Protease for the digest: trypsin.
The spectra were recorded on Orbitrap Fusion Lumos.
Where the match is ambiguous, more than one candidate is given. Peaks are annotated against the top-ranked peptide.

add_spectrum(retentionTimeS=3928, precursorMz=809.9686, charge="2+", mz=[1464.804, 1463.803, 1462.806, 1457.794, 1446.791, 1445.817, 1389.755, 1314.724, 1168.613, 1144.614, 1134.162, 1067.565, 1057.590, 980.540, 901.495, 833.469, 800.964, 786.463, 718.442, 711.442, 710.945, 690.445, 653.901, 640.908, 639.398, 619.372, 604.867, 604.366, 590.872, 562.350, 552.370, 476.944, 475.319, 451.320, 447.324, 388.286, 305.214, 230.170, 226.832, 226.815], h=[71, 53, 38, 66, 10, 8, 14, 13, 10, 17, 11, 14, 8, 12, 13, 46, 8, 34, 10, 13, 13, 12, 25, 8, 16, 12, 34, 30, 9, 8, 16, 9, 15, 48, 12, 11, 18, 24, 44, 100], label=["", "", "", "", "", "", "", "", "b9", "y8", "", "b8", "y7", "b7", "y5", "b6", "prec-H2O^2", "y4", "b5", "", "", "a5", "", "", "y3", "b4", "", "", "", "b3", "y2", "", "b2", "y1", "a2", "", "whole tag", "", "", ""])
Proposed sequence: [TMTpro]-GLSGVDFSTK[TMTpro] (prob. 99%)
Formula: C60[13C]14H121N13[15N]4O22
Calculated mass: 1617.9223 Da
Mass error: +0.2 ppm
Share of listed intensity explained: 35%
Cleavages seen: 8 of 9
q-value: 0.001
Source protein: Flagellin (fliC5, Q6H8R3)
Position in protein: 175-184
Observed mass: 1617.923 Da
Specificity: one end was not made by the enzyme
Order not fixed by the main ion series: G1-L2